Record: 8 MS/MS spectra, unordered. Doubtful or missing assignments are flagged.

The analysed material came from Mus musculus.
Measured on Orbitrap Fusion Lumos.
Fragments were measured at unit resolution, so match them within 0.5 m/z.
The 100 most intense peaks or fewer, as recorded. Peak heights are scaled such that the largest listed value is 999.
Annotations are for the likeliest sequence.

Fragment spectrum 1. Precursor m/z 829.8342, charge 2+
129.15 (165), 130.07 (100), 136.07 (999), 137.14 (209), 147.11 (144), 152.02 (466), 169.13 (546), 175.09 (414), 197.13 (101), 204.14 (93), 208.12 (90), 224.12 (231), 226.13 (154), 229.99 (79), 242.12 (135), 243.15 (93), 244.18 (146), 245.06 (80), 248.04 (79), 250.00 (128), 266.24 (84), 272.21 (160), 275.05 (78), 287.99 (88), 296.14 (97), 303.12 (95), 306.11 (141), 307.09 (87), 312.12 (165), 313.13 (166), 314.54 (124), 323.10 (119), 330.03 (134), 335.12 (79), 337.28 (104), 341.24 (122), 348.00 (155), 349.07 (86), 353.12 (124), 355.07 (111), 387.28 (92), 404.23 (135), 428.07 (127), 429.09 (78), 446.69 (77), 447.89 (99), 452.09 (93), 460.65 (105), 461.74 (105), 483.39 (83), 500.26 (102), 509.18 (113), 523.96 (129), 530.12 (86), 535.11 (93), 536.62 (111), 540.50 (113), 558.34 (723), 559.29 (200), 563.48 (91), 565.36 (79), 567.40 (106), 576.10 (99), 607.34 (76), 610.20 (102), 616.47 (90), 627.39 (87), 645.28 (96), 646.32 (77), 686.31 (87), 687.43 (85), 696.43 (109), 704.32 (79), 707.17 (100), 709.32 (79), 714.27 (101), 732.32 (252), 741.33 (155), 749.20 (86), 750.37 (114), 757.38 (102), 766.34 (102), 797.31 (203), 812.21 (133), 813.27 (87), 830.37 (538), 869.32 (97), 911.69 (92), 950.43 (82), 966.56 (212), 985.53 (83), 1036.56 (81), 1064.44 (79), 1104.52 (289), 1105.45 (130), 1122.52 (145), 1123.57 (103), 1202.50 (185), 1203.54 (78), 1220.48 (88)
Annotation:
y1 175.09
b3-18 224.12
b3 242.12
y2 303.12
a4 313.13
b4-18 323.10
b4 341.24
y3 404.23
b5 428.07
y5 558.34
y5 isotope 559.29
y10-18^2+ 607.34
y10^2+ 616.47
y6-98 627.39
y7-98 741.33
y8-98 869.32
y9-98 966.56
y9 1064.44
y11-98 1220.48
ID: GSPVSS[Phospho]PQNS[Phospho]PGTQR (0.95) / GSPVS[Phospho]SPQNS[Phospho]PGTQR (0.05)
Calculated monoisotopic mass: 1657.6498 Da
Cleavages seen: 8 of 14
Source protein: E3 ubiquitin-protein ligase HECW2 (Hecw2, Q6I6G8)
Species: Mus musculus
Residues whose order the peaks leave open: G1-P3, P7-S10, P11-G12

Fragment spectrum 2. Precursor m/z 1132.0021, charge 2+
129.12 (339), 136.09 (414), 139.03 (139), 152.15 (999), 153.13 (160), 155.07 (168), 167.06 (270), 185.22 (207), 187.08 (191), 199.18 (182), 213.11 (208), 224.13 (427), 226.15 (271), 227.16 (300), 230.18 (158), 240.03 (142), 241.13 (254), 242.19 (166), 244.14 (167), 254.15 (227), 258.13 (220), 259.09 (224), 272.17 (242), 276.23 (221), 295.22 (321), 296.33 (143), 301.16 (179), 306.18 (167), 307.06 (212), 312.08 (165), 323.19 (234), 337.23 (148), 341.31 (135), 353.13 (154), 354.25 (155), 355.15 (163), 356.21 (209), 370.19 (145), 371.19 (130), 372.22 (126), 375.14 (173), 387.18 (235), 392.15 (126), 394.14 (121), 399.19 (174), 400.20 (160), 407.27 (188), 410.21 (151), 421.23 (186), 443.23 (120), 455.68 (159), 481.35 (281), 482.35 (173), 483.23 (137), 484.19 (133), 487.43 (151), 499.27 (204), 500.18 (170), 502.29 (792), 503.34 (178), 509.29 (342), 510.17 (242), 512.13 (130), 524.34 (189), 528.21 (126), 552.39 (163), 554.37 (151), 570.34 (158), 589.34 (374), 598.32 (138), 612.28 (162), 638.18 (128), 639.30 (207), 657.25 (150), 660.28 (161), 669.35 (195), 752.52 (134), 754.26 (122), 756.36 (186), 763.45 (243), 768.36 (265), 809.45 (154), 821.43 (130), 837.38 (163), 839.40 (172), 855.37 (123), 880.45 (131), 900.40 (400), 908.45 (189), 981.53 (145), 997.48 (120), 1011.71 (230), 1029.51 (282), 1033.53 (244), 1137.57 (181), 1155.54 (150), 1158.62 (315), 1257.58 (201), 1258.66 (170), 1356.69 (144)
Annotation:
y1-18 129.12
b2 187.08
y2 276.23
b3 354.25
b5-98 410.21
y4 502.29
y4 isotope 503.34
b6-98 509.29
y5 589.34
y6 660.28
y7 763.45
b9-98 809.45
y8 900.40
b10-98 908.45
y9 1029.51
y10 1158.62
y11 1257.58
y11 isotope 1258.66
y12 1356.69
ID: SVS[Phospho]PGVTQAVVEEHCASPEEK (0.65) / SVSPGVT[Phospho]QAVVEEHCASPEEK (0.25) / S[Phospho]VSPGVTQAVVEEHCASPEEK (0.05)
Source protein: Microtubule-associated protein 1B (Map1b, P14873)
Species: Mus musculus

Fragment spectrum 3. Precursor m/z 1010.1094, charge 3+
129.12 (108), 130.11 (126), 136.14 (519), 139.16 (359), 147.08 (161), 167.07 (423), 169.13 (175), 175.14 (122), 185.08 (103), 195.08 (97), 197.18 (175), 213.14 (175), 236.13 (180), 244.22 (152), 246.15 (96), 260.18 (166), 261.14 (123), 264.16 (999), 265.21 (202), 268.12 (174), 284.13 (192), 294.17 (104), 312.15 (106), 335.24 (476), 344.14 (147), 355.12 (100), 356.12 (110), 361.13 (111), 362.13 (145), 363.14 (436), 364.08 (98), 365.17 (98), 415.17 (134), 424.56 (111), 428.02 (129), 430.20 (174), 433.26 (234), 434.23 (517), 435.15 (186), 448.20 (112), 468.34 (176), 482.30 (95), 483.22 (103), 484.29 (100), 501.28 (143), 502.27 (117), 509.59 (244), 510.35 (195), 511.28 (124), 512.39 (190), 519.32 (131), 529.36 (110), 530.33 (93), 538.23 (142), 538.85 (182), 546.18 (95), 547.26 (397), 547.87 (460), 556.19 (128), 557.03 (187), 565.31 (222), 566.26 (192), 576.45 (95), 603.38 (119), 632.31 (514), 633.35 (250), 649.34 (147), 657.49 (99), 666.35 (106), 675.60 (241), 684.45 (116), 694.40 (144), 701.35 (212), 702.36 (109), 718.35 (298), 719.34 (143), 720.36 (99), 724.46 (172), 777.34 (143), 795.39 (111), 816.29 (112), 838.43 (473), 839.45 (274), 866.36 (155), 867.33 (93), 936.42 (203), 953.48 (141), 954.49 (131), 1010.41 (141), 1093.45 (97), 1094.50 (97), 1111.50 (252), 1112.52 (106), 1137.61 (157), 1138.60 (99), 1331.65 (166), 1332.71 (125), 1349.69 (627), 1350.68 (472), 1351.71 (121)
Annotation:
y1-18 129.12
y1 147.08
b2-98 167.07
y2 260.18
b3-98 264.16
b3-18 or y3-17 344.14
y3 361.13
b3 362.13
b4-98 363.14
b4-98 isotope 364.08
b5-98 434.23
b5-98 isotope 435.15
y4 448.20
b6-98 565.31
y6 632.31
y6 isotope 633.35
b14-98^2+ 657.49
b7-98 694.40
y7-98 701.35
y7-98 isotope 702.36
b8-98 795.39
y8-98 838.43
y8-98 isotope 839.45
b9-98 866.36
b9-98 isotope 867.33
y8 936.42
y9-98 or b10-98 953.48
b12-98 1111.50
b12-98 isotope 1112.52
y11-98 1137.61
y11-98 isotope 1138.60
y13-98 1349.69
ID: S[Phospho]PPVAMETASTGMAAVPDALDHS[Phospho]PSSTLK (0.35) / SPPVAMETAS[Phospho]TGMAAVPDALDHS[Phospho]PSSTLK (0.25) / SPPVAMETAST[Phospho]GMAAVPDALDHS[Phospho]PSSTLK (0.25) / SPPVAMET[Phospho]ASTGMAAVPDALDHS[Phospho]PSSTLK (0.10)
Source protein: Reticulon-1 (Rtn1, Q8K0T0)
Species: Mus musculus

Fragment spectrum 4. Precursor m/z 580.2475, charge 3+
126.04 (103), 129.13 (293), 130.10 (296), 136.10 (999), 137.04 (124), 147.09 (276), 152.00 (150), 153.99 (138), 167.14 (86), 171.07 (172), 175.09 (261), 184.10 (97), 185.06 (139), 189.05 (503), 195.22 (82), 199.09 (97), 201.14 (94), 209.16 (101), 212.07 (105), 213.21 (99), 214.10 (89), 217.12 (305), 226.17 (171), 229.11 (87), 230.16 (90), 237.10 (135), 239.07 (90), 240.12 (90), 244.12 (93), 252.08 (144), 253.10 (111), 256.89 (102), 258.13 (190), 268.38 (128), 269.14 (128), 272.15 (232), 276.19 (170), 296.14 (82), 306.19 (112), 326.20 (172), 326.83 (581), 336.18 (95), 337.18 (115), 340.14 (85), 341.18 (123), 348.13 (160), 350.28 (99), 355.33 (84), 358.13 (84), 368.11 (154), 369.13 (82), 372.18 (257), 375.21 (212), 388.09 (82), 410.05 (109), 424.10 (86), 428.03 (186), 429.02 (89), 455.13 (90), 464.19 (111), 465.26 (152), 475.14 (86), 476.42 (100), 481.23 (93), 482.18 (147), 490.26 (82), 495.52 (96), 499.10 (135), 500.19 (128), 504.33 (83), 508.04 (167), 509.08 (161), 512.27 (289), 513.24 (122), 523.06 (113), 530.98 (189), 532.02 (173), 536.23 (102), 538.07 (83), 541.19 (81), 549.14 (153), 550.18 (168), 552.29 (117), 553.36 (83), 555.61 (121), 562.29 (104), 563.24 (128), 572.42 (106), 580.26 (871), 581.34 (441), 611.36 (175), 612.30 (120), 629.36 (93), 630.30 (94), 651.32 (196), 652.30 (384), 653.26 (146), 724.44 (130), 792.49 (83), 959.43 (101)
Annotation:
y1-18 129.13
y1-17 130.10
y1 147.09
a2 189.05
b2-18 199.09
b2 217.12
y2-18 258.13
y2 276.19
y3 375.21
y4 512.27
y4 isotope 513.24
y5 611.36
y6 724.44
ID: SENNSSNS[Phospho]DIVHVEK (0.50) / SENNSS[Phospho]NSDIVHVEK (0.35) / SENNS[Phospho]SNSDIVHVEK (0.10)
Source protein: Bcl-2-like protein 13 (Bcl2l13, P59017)
Species: Mus musculus

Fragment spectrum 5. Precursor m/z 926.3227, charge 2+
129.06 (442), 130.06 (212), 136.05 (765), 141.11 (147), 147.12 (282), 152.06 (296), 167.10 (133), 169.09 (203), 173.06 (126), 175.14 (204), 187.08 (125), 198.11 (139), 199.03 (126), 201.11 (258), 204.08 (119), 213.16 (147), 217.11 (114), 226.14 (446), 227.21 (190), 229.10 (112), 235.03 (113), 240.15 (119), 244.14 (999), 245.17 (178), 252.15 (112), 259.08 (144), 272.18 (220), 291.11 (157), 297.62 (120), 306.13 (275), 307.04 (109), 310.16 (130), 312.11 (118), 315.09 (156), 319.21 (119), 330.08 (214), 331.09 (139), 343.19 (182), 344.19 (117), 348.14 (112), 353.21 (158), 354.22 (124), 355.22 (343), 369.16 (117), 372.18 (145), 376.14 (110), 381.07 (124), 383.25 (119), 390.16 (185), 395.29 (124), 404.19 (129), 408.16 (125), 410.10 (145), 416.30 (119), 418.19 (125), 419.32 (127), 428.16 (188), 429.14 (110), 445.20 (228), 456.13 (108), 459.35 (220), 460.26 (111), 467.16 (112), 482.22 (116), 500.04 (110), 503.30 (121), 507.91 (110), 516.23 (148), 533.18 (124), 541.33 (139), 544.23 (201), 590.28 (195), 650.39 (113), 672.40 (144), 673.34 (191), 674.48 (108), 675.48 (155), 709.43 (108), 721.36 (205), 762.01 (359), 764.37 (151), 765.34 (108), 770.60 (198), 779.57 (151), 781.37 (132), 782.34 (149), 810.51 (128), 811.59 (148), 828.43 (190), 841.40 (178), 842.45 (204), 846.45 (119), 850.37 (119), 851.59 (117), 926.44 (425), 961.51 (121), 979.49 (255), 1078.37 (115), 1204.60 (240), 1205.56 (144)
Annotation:
y1-18 129.06
y1 147.12
y2-18 226.14
y2 244.14
y3-17 355.22
y3 372.18
y4 459.35
y5 590.28
y6 721.36
y7 850.37
y8 979.49
ID: S[Phospho]S[Phospho]S[Phospho]KGSVEEMMSQPK (0.95)
Calculated monoisotopic mass: 1850.6270 Da
Cleavages seen: 8 of 14
Source protein: Testis-expressed protein 2 (Tex2, Q6ZPJ0)
Species: Mus musculus
Residues whose order the peaks leave open: S1-V7

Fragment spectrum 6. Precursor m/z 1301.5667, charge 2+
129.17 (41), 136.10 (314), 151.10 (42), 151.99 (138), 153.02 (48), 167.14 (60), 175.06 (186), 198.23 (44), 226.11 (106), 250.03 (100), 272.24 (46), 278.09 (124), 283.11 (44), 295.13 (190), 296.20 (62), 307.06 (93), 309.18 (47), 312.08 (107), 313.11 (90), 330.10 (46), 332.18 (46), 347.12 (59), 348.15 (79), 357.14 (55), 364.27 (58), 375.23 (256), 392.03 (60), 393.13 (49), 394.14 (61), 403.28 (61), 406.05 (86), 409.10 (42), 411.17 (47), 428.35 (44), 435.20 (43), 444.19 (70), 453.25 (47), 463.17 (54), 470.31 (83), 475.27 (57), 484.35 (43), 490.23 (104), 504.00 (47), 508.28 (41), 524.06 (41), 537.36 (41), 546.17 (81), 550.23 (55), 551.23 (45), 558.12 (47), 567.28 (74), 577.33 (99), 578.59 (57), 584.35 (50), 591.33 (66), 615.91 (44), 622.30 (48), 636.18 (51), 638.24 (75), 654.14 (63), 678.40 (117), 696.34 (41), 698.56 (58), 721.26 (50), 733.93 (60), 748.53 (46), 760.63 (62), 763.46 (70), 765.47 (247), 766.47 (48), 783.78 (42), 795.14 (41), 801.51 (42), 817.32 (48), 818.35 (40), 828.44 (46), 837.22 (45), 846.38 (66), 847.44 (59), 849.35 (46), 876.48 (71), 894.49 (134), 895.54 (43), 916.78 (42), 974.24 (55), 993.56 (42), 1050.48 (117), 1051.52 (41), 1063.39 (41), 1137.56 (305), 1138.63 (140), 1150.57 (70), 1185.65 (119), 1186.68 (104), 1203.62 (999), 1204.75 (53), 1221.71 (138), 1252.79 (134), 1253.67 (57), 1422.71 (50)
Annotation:
y1 175.06
y3 375.23
a4 453.25
b4-18 463.17
b5-98 470.31
y4 490.23
b5-18 550.23
b6-98 567.28
y5 577.33
y6 678.40
y7 765.47
y7 isotope 766.47
y8-18 876.48
y8 894.49
y8 isotope 895.54
y9 993.56
y10 1050.48
y10 isotope 1051.52
y11 1137.56
y11 isotope 1138.63
y14 1422.71
ID: S[Phospho]ANQSPQSVGGSGIDSGVESTSDSLR (0.50) / SANQS[Phospho]PQSVGGSGIDSGVESTSDSLR (0.45)
Source protein: Phosphatidate phosphatase LPIN1 (Lpin1, Q91ZP3)
Species: Mus musculus

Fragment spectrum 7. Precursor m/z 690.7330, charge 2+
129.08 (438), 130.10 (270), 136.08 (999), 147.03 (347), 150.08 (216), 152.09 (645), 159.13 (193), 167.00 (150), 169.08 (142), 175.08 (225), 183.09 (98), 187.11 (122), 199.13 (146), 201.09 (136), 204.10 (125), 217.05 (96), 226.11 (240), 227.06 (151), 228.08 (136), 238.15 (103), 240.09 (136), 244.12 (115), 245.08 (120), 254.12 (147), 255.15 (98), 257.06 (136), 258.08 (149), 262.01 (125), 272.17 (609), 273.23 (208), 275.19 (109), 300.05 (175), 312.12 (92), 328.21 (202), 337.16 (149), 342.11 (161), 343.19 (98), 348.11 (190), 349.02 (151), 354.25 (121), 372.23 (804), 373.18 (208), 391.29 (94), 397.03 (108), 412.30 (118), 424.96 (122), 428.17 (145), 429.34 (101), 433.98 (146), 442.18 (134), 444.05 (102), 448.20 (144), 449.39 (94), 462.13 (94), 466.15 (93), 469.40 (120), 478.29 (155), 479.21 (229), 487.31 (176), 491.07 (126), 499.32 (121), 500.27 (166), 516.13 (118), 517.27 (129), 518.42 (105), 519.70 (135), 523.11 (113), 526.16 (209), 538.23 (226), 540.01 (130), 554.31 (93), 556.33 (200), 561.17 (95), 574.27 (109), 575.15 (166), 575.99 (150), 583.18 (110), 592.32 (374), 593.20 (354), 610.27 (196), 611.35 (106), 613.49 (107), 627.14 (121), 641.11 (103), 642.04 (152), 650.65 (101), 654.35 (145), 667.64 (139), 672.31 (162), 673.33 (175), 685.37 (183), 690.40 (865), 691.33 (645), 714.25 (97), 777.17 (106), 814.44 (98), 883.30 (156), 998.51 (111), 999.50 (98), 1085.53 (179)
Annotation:
y1-18 129.08
y1 147.03
a2 159.13
b2-18 169.08
b2 187.11
y2 275.19
y3-18 354.25
y3 372.23
y3 isotope 373.18
y4 487.31
b5-98 500.27
y10-98^2+ 592.32
y6-98 685.37
y7-98 814.44
ID: VSDS[Phospho]ES[Phospho]EDPQK (0.70) / VS[Phospho]DSES[Phospho]EDPQK (0.25)
Source protein: Protein IWS1 homolog (Iws1, Q8C1D8)
Species: Mus musculus

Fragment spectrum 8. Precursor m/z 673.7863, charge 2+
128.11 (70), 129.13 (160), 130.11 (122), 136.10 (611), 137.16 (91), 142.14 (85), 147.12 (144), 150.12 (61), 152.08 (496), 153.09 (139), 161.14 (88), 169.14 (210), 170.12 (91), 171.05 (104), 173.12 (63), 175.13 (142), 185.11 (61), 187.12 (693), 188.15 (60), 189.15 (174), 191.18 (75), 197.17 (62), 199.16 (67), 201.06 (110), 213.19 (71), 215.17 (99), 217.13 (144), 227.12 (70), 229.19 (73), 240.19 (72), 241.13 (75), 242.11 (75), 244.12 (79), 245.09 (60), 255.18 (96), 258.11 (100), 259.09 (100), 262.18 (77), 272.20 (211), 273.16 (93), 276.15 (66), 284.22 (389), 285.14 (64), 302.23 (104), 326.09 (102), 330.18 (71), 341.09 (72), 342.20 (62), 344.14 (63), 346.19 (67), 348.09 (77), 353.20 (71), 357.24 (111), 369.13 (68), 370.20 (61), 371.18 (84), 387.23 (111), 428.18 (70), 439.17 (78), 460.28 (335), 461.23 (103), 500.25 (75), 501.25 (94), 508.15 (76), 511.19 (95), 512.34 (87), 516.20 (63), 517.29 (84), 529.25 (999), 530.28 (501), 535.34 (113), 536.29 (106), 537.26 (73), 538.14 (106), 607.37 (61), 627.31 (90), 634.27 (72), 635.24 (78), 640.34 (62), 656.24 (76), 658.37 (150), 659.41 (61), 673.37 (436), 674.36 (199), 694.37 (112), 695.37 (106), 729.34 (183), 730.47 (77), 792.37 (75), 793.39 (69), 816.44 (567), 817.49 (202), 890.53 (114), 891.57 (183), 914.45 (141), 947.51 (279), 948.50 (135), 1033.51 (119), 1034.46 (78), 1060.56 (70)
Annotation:
a2 161.14
b2-18 171.05
y1 175.13
b2 189.15
y2-18 244.12
y2 262.18
b3-18 284.22
b3 302.23
y3-17 346.19
y4 460.28
y4 isotope 461.23
y5-98 529.25
y5 627.31
y6-98 658.37
y6-98 isotope 659.41
y7-98 729.34
y7-98 isotope 730.47
y8-98 816.44
y8-98 isotope 817.49
y8 914.45
y9-98 947.51
y9-98 isotope 948.50
y10-98 1060.56
ID: TSLMSAES[Phospho]PTSR (0.98)
Calculated monoisotopic mass: 1345.5585 Da
Cleavages seen: 7 of 11
Source protein: Presenilin-2 (Psen2, Q61144)
Species: Mus musculus
Residues whose order the peaks leave open: T1-S2, S5-E7, P9-T10